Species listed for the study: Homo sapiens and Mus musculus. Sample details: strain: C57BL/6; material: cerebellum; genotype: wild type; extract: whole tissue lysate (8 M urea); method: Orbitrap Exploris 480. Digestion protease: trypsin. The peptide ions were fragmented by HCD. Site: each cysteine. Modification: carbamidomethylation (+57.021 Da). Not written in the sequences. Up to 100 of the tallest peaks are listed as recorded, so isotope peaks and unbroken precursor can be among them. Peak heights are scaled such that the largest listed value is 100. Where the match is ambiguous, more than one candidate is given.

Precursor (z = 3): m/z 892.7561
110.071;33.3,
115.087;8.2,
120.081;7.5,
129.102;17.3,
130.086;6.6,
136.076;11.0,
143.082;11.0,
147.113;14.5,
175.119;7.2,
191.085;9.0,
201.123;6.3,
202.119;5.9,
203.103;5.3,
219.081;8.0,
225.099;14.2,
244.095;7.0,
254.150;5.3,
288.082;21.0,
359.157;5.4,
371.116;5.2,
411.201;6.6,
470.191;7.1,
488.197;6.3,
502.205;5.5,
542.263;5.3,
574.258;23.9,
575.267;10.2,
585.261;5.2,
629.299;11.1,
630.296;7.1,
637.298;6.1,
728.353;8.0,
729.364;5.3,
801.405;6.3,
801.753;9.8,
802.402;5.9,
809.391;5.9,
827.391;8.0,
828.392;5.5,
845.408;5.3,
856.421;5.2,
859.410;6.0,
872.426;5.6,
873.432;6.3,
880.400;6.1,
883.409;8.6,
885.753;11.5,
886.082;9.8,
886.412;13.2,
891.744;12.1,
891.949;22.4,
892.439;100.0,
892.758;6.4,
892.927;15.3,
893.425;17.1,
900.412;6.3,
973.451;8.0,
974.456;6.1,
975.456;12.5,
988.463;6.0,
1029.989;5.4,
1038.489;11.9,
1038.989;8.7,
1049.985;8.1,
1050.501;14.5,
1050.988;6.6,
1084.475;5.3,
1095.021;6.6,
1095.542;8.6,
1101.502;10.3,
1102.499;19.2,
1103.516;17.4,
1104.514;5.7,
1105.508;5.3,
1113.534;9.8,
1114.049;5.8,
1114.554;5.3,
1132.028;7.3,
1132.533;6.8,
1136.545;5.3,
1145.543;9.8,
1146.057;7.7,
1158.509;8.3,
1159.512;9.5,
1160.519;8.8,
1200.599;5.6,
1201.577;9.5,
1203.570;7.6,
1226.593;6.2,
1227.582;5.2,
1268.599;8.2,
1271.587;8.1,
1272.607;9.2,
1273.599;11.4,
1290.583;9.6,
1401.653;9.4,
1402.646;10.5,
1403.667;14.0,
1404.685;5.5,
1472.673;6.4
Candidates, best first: {"DGDVTITNDGATILSMM(+15.99)DVDHQIAK": "50%", "DGDVTITNDGATILSM(+15.99)MDVDHQIAK": "40%"}
The fragments leave the site open.
From protein: T-complex protein 1 subunit epsilon (Cct5, P80316) | Position in protein: 65-89 | Taxon: Mus musculus
Annotated peaks for the leading candidate: 110.071 -> imm H | 129.102 -> y1-H2O | 130.086 -> y1-NH3 | 147.113 -> y1 | 201.123 -> y2-NH3 | 244.095 -> internal DGA | 288.082 -> b3 | 470.191 -> b5-H2O | 488.197 -> b5 | 809.391 -> y14++ | 873.432 -> y16++ | 892.758 -> prec+++ | 1029.989 -> y19-NH3++ | 1038.489 -> y19++ | 1038.989 -> y19++ M+1 | 1095.021 -> y20++ | 1136.545 -> y21-H2O++ | 1145.543 -> y21++ | 1272.607 -> y24-NH3++ | 1273.599 -> b13 | 1290.583 -> y11 | 1403.667 -> y12